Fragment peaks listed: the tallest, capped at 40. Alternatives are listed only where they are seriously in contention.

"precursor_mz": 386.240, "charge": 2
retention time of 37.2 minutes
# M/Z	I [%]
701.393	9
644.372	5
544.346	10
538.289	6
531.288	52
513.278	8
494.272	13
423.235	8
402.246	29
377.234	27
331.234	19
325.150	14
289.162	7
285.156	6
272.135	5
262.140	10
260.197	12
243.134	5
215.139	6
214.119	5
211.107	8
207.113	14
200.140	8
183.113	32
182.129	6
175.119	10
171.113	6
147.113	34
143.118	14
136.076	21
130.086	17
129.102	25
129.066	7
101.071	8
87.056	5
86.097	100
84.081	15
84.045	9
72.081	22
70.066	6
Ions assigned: y1 = 147.113 | y2 = 260.197 | y3 = 331.234 | y5 = 544.346 | y1-H2O = 129.102 | y1-NH3 = 130.086 | b2-NH3 = 211.107 | b3-NH3 = 325.150 | b4-H2O = 423.235 | b5-H2O = 494.272 | a1 = 101.071 | a2 = 200.140 | precursor-H2O^2+ = 377.234 | int(VA-CO) = 143.118 | int(VA) = 171.113 | int(VN) = 214.119 | int(NVA) = 285.156 | V immonium = 72.081 | Q-NH3 immonium = 84.045 | K-NH3 immonium = 84.081 | L/I immonium = 86.097 | N immonium = 87.056
Putative IDs:
* QVNVALK (high, 99%)
Modifications: none; Chemical formula: C34H62N10O10; Calculated mass: 770.4650 Da; Share of listed intensity explained: 62%; Backbone bonds with an ion: 4 of 6; Taxon: Segatella baroniae; Stretches of unproven order: Q1-V2, N3-V4
Further peaks fit a co-eluting peptide: AGIEINR (2+), giving b2 = 129.066 | y1 = 175.119 | y2 = 289.162 | y3 = 402.246 | y4 = 531.288 | y5 = 644.372 | y6 = 701.393

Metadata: Sampled organism(s): Segatella baroniae B14. Conditions of this sample: strain: B14; material: cells; medium: M2-B. Proteolysis: trypsin. Fragmentation: HCD; instrument: Q Exactive HF.